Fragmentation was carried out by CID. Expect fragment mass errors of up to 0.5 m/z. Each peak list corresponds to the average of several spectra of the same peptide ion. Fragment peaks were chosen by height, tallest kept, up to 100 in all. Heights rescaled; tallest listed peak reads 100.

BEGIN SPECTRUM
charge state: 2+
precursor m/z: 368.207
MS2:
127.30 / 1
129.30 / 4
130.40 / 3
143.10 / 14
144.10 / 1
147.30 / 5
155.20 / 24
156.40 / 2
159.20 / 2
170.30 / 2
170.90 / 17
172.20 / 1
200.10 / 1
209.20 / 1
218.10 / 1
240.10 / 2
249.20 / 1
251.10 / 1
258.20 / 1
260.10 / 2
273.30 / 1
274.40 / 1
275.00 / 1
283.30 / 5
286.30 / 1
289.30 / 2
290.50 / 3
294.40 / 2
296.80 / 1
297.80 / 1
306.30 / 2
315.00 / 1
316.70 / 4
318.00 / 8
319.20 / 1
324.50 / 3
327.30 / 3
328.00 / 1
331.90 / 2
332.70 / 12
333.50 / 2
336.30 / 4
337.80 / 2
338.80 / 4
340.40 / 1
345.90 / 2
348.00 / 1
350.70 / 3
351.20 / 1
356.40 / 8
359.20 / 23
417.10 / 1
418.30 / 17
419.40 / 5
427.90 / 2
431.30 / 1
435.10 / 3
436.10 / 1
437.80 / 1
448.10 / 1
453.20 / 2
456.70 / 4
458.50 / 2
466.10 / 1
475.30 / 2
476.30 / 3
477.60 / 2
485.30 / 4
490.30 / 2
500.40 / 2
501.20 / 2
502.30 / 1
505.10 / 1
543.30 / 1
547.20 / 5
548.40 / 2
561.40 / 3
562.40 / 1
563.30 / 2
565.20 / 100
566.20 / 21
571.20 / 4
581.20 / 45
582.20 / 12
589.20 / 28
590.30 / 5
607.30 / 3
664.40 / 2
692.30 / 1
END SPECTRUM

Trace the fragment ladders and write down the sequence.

The precursor is at m/z 368.207, its charge is 2+, and its neutral mass is 734.399 Da.

y series, reading in from the C-terminus, initial value water plus a proton (19.018):
y2 260.10: +241.08 = a gap that could be K/Q + L/I
y4 418.30: +158.20 = a gap that could be A + S, or G + T
y5 565.20: +146.90 = a gap consistent with F, or M(+15.99)
y6 664.40: +99.20 = V
Subtract the last y ion from the whole peptide (MH+): 71.01 = A

b ions, from the N-terminus, starting at a proton (1.007):
b2 170.90: +169.89 = a gap that could be A + V, or G + L/I
b3 318.00: +147.10 = a gap consistent with F, or M(+15.99)
b5 476.30: +158.30 = a gap that could be A + S, or G + T
b6 589.20: +112.90 = L/I
From the last b ion to the whole peptide (MH+, less water): 128.20 = K/Q

So far the sequence reads AV<147.10><158.30>L(K/Q), with masses in place of the unread parts. Mass does not tell L from I, so L stands for either.

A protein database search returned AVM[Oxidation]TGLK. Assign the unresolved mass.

- M[Oxidation]: calculated 147.035, observed 147.10
- TG: calculated 158.069, observed 158.30
The whole peptide comes to 734.400 Da, against 734.399 measured.

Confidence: near certain
Annotated peaks: y2 at 260.10, y4 at 418.30, y5 at 565.20, y6 at 664.40, y6²⁺ at 332.70, b2 at 170.90, b3 at 318.00, b5 at 476.30, b6 at 589.20, y5-H2O at 547.20, b6-H2O at 571.20, a2 at 143.10, parent-H2O²⁺ at 359.20, y4 isotope at 419.40, y5 isotope at 566.20, b6 isotope at 590.30